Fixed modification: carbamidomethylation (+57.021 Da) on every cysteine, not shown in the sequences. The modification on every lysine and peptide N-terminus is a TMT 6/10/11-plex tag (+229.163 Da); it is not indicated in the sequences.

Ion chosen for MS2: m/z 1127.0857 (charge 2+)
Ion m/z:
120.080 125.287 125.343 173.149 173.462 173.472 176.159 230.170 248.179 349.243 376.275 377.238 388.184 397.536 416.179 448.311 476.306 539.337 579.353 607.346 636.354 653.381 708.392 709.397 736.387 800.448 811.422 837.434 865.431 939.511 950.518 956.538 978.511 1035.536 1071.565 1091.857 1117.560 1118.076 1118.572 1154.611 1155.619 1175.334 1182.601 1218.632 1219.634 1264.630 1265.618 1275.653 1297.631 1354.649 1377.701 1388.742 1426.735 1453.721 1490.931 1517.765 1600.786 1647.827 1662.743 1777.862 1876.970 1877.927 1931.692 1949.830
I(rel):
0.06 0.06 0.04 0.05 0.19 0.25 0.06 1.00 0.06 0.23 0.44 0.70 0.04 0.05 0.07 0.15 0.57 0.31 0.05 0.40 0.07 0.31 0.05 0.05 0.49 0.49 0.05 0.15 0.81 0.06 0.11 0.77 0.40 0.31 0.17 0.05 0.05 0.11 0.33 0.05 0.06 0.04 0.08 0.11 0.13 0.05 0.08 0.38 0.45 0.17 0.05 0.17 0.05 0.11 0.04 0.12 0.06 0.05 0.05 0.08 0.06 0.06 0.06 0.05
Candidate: FVMEELGFDGVFNYK
Reliability: secure
Mods: only the fixed ones; Calculated monoisotopic mass: 2252.1593 Da; Mass error: -1.1 ppm; Share of listed intensity explained: 85%; Organism: Chaetomium thermophilum
Annotated peaks:
m/z 230.17: cleaved tag
m/z 865.43: b5
m/z 956.54: y6
m/z 377.24: b1
m/z 476.31: b2
m/z 736.39: b4
m/z 800.45: y4
m/z 1297.63: b9
m/z 376.28: y1
m/z 607.35: b3
m/z 978.51: b6
m/z 1275.65: y9
m/z 1118.57: parent-NH3++
m/z 653.38: y3
m/z 539.34: y2
m/z 1035.54: b7
m/z 349.24: a1
m/z 1071.57: y7
m/z 1388.74: y10
m/z 1354.65: b10
m/z 837.43: a5
m/z 448.31: a2
m/z 1219.63: y8 isotope
m/z 950.52: a6
m/z 1453.72: b11
m/z 1118.08: parent-H2O++
m/z 1218.63: y8
m/z 1777.86: y13
m/z 1182.60: b8
m/z 636.35: y3-NH3
m/z 1155.62: a8 isotope
m/z 939.51: y6-NH3
m/z 1600.79: b12
m/z 120.08: immonium F
m/z 579.35: a3
m/z 1154.61: a8
m/z 708.39: a4

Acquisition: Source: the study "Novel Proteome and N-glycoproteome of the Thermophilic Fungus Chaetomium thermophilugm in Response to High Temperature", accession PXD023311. Species of origin: Thermochaetoides thermophila. Conditions of this sample: strain: CGMCC 3.17990; material: mycelium; medium: CCM medium; time: 3 days growth; temperature: 30, 50 and 55 °C mixed in one TMT set; fraction: 10. Cleaved with trypsin. Fragmentation by HCD; spectra measured on Q Exactive Plus.